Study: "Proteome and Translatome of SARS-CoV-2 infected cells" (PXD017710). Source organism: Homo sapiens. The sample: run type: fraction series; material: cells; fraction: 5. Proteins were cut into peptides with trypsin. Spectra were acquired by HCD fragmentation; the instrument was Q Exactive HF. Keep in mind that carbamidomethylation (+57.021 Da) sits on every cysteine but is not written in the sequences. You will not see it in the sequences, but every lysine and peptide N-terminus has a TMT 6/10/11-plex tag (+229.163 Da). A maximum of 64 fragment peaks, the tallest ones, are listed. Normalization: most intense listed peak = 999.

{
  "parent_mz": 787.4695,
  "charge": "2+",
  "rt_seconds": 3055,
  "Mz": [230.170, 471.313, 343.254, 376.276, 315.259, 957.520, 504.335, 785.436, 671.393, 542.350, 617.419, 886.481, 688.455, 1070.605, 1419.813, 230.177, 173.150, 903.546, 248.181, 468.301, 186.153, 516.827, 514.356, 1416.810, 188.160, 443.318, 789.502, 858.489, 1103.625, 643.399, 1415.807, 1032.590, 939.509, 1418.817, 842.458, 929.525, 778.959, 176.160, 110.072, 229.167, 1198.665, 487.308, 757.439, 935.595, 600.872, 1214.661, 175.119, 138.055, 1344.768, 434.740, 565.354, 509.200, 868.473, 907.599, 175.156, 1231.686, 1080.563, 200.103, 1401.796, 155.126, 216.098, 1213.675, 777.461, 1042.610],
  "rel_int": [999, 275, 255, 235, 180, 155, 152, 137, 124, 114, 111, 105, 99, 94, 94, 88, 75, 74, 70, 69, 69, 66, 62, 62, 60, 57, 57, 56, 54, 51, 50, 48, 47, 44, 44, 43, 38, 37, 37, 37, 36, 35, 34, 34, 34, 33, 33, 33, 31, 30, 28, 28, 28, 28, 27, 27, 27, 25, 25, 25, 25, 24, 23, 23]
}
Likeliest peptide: LQAENTALQK (confident)
Modifications: only the fixed ones | Elemental formula: C63[13C]8H122N16[15N]2O21 | Calculated mass: 1572.9241 Da | Precursor error: +0.2 ppm | Bond coverage: 9 of 9 | Source protein: GRIP1-associated protein 1 (GRIPAP1, Q4V328) | Taxon: Homo sapiens | Neutral mass: 1572.924 Da | Order not fixed by the main ion series: none
Peaks accounted for: 200.103 QA internal | 216.098 NT internal | 230.170 intact tag | 315.259 a1 | 343.254 b1 | 376.276 y1 | 443.318 a2 | 471.313 b2 | 487.308 y2-NH3 | 504.335 y2 | 514.356 a3 | 542.350 b3 | 617.419 y3 | 643.399 a4 | 671.393 b4 | 688.455 y4 | 757.439 a5 | 778.959 parent-NH3++ | 785.436 b5 | 789.502 y5 | 858.489 a6 | 868.473 b6-H2O | 886.481 b6 | 903.546 y6 | 929.525 a7 | 939.509 b7-H2O | 957.520 b7 | 1032.590 y7 | 1042.610 a8 | 1070.605 b8 | 1103.625 y8 | 1198.665 b9 | 1213.675 y9-H2O | 1214.661 y9-NH3 | 1231.686 y9